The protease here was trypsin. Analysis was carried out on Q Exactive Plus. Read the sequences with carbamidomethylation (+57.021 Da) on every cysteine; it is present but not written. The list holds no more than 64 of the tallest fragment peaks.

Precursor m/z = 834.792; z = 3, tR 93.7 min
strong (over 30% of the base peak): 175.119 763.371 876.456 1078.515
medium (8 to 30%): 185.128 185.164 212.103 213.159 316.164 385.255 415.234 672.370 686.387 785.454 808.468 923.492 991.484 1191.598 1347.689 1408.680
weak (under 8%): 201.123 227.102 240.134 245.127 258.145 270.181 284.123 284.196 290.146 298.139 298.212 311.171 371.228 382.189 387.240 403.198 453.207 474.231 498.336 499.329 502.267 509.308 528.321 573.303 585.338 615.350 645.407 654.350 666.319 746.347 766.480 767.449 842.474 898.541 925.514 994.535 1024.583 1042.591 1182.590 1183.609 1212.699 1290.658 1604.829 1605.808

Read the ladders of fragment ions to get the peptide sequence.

The uncharged mass of the precursor at m/z 834.792 (3+) is 2501.354 Da.

Take water plus a proton (19.018) as the start and read the y series from the C-terminus:
y1 175.119: +156.101 = R
y2 290.146: +115.027 = D
y3 453.207: +163.061 = Y
y5 666.319: +213.112 = a mass that would fit G + R, or N + V
y6 763.371: +97.052 = P
y7 876.456: +113.085 = L/I
y8 991.484: +115.028 = D
y9 1078.515: +87.031 = S
y10 1191.598: +113.083 = L/I
y11 1290.658: +99.060 = V
y12 1347.689: +57.031 = G
y 1604.829: +257.140 = a mass that would fit E + K, or R + T
Delta mass, final y ion to intact peptide (MH+): 897.53 = a gap of unknown composition

b series (read from the N-terminus; start 1.007, a proton):
b2 213.159: +212.152 = a mass that would fit L/I + V
b3 284.196: +71.037 = A
b4 371.228: +87.032 = S
b6 615.350: +244.122 = a mass that would fit F + P, or L/I + M
b7 686.387: +71.037 = A
b8 785.454: +99.067 = V
b9 898.541: +113.087 = L/I
b11 1042.591: +144.050 = a mass that would fit G + S
b13 1212.699: +170.108 = a mass that would fit A + V, or G + L/I

Joining the ladders at b 1042.591 and y 1347.689: 113.09 = L/I

Reading, N- to C-terminus: {212.152}AS{244.122}AVL{144.050}LGVLSDLP{213.112}YDR (unresolved stretches are given as masses). L is written for L/I.

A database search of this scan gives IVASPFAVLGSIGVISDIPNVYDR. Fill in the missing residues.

212.152 Da is IV, whose residues add up to 212.152.
244.122 Da is PF, whose residues add up to 244.121.
144.050 Da is GS, whose residues add up to 144.053.
213.112 Da is NV, whose residues add up to 213.111.
Whole peptide: calculated 2501.353 Da, measured 2501.354.

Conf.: firm
Annotation:
763.371	y6
1078.515	y9
876.456	y7
175.119	y1
1191.598	y10
185.164	a2
213.159	b2
991.484	y8
785.454	b8
1347.689	y12
686.387	b7
415.234	internal PFAV
316.164	internal PFA
212.103	internal PN
201.123	internal SI
453.207	y3
284.196	b3
1024.583	b11-H2O
1212.699	b13
767.449	b8-H2O
371.228	b4
615.350	b6
382.189	y6^2+
311.171	internal PNV
666.319	y5
270.181	internal VLG
240.134	internal VAS-H2O
474.231	internal PNVY
746.347	y6-NH3
1042.591	b11
585.338	internal PFAVLG
245.127	internal PF
403.198	internal ASPF
258.145	internal VAS
290.146	y2
1290.658	y11
898.541	b9
1604.829	y15